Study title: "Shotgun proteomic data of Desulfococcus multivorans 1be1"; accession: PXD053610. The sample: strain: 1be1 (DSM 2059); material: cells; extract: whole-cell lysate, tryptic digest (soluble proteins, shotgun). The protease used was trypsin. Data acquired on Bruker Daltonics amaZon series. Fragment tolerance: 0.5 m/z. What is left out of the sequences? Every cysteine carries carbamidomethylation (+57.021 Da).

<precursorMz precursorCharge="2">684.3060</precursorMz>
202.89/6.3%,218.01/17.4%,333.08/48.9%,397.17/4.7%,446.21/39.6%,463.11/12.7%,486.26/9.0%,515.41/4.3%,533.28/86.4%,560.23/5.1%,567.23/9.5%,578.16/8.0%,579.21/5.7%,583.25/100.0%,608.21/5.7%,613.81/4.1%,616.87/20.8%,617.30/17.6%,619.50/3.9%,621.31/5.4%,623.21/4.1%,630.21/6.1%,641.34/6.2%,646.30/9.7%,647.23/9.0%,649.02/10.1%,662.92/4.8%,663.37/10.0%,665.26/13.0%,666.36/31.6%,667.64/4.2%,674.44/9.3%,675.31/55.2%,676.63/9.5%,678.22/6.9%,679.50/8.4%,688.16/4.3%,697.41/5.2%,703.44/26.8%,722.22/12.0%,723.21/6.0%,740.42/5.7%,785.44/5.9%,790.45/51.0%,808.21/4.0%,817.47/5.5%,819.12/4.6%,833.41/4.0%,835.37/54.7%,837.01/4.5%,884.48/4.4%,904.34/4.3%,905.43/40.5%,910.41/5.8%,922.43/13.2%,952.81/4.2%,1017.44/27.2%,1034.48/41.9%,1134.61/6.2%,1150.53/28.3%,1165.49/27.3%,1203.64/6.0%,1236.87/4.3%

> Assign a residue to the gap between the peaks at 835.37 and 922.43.
Gap 87.06: serine (S), residue mass 87.03.

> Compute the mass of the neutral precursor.
Computed: 1366.597 Da. Method: (m/z − 1.00728) × 2.

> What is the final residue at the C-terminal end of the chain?
K = lysine.

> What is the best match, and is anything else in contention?
MAMEDSGLSIDAK (secure)

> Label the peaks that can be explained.
583.25 -> y11²⁺, 533.28 -> y5, 675.31 -> precursor-H2O²⁺, 835.37 -> b8, 790.45 -> y8, 333.08 -> y3, 1034.48 -> y10, 905.43 -> y9, 446.21 -> y4, 1150.53 -> b11, 1165.49 -> y11, 1017.44 -> b10-H2O or y10-NH3, 703.44 -> y7, 218.01 -> y2, 922.43 -> b9, 665.26 -> b6, 463.11 -> b4, 722.22 -> b7, 646.30 -> y6, 578.16 -> b5, 723.21 -> b7 iso1, 560.23 -> b5-H2O, 904.34 -> b9-H2O

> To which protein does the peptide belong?
3-oxoacyl-[acyl-carrier-protein] synthase 2 (dsmv_2215, S7TVY6), residues 71 to 83.

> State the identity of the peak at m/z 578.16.
The m/z 578.16 peak is b5, meaning the first 5 residues (MAMED), charge 1+.